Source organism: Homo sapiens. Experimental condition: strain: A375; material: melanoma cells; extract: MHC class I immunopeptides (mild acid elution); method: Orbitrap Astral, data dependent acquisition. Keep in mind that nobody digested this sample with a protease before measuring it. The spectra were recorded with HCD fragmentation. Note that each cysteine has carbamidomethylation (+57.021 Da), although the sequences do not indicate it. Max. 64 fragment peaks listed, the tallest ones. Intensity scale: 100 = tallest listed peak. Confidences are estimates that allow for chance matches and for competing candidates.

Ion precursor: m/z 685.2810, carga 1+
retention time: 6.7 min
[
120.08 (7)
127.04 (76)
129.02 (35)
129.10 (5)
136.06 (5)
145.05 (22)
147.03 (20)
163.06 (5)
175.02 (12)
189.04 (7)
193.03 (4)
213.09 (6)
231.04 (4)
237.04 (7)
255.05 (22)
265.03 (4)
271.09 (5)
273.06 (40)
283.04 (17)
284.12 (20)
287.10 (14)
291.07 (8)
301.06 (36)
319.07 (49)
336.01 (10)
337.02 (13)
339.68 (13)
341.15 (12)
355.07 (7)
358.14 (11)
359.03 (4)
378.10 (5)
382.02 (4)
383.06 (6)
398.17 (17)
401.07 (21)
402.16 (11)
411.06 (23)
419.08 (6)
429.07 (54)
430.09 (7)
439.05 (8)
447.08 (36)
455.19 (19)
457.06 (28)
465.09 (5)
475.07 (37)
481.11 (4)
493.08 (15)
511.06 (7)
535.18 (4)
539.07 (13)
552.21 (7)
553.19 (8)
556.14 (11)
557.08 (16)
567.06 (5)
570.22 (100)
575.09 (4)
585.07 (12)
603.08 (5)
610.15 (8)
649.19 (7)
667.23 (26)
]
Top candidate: DPAGGGDP [0.95]
Modified residues: none
Chemical formula: C27H40N8O13
Precursor error: +3.3 ppm
Matched intensity: 19%
Bonds covered: 6 of 7
Interpreted peaks:
ion	m/z
b2	213.09
b3	284.12
b4	341.15
b5	398.17
y5	402.16
b6	455.19
b7-18	552.21
b7	570.22